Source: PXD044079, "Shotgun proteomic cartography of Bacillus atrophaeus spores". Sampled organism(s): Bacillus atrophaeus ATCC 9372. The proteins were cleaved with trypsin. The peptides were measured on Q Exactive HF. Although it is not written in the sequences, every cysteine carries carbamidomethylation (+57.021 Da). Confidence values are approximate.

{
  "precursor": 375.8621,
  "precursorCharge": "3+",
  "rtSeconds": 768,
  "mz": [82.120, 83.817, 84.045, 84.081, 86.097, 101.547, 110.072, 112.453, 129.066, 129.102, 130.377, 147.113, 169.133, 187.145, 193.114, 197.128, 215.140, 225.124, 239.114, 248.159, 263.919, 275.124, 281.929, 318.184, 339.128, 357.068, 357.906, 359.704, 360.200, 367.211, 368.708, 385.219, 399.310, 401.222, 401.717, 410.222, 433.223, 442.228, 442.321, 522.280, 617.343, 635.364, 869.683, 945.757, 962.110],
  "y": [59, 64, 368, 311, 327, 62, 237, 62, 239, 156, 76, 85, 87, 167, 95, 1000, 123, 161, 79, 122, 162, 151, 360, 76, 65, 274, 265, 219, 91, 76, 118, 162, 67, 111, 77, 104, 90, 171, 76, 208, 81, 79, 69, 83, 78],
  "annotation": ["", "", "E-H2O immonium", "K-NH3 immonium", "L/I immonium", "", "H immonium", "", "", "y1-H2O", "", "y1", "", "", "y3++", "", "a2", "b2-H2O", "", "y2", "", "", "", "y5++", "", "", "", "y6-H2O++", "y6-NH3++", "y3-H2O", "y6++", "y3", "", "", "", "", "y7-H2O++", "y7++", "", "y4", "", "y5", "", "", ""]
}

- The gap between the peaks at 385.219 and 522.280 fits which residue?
  The gap amounts to 137.061; the matching residue is histidine (H) at residue mass 137.059.

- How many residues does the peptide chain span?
  Number of residues: 9.

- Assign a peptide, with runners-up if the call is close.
  EIM[Oxidation]TLHHTK - almost certain

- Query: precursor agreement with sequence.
  Calculated m/z 375.8622 implies an error of -0.3 ppm.

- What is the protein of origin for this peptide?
  superoxide dismutase (BATR1942_08335, A0ABM5LXD3), residues 99 to 107.

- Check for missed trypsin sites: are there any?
  It has none.